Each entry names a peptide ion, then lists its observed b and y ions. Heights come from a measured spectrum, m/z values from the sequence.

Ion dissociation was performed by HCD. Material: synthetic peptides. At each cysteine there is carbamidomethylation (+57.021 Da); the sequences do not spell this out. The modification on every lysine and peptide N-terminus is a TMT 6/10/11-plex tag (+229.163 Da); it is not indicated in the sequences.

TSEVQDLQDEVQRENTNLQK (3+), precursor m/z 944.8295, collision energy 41
331.22 36 b1+
376.28 67 y1+
418.25 25 b2+
504.33 28 y2+
547.29 100 b3+
616.35 3 y8++
617.42 16 y3+
646.36 41 b4+
680.38 2 y9++
729.91 5 y10++
731.46 11 y4+
774.42 24 b5+
794.44 16 y11++
832.51 8 y5+
851.95 2 y12++
879.45 2 b13++
889.45 77 b6+
915.98 2 y13++
943.97 1 b14++
946.55 7 y6+
972.52 10 y14++
1000.99 1 b15++
1002.53 15 b7+
1030.03 2 y15++
1075.59 8 y7+
1108.54 2 b17++
1130.59 6 b8+
1143.60 1 y17++
1245.62 11 b9+
1374.66 5 b10+
1473.73 3 b11+

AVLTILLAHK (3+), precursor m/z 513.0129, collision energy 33
257.17 55 y2++
292.69 27 y3++
301.21 2 b1+
349.23 14 y4++
376.28 48 y1+
400.28 6 b2+
405.77 8 y5++
513.33 100 y2+
581.38 2 b9++
584.37 63 y3+
614.41 53 b4+
697.46 30 y4+
727.49 77 b5+
810.54 8 y5+
840.58 55 b6+
953.66 13 b7+
1024.70 11 b8+

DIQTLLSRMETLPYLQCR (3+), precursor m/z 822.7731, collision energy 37
175.12 39 y1+
335.15 11 y2+
345.20 44 b1+
458.28 17 b2+
463.21 17 y3+
578.85 28 b8++
586.34 22 b3+
687.39 17 b4+
708.89 33 b10++
759.41 44 b11++
800.47 50 b5+
815.96 67 b12++
836.41 100 y6+
864.48 22 b13++
890.47 17 y14++
913.56 17 b6+
940.99 11 y15++
946.01 44 b14++
1000.59 11 b7+
1002.56 22 b15++
1005.02 11 y16++
1050.54 28 y8+
1061.56 33 y17++
1066.58 11 b16++
1146.60 11 b17++
1310.62 17 y10+

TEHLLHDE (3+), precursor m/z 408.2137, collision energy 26
148.06 22 y1+
263.09 36 y2+
299.16 89 b3++
313.66 9 y5++
331.22 8 b1+
355.71 37 b4++
382.19 13 y6++
400.15 36 y3+
412.25 18 b5++
460.26 100 b2+
480.78 31 b6++
513.23 35 y4+
538.29 37 b7++
597.32 56 b3+
626.31 39 y5+
710.40 25 b4+
763.37 2 y6+
823.49 47 b5+

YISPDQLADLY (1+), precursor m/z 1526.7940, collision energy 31
393.23 51 b1+
506.32 60 b2+
593.35 80 b3+
805.43 100 b5+
933.49 58 b6+
934.45 8 y8+
1021.48 4 y9+
1046.57 45 b7+
1117.61 26 b8+
1232.64 94 b9+
1345.72 27 b10+

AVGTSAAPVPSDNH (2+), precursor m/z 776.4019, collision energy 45
156.08 97 y1+
270.12 19 y2+
301.21 73 b1+
385.15 10 y3+
400.28 46 b2+
457.30 32 b3+
472.18 10 y4+
558.34 39 b4+
569.23 15 y5+
645.38 100 b5+
716.41 97 b6+
787.45 68 b7+
884.50 5 b8+

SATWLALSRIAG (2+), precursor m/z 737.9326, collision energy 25
317.20 21 b1+
388.24 21 b2+
489.29 28 b3+
503.29 16 y5+
608.36 76 b9++
664.90 82 b10++
675.37 19 b4+
687.41 21 y7+
700.42 100 b11++
788.45 33 b5+
800.50 21 y8+
859.49 32 b6+
972.57 21 b7+
986.58 16 y9+
1087.63 29 y10+
1158.66 17 y11+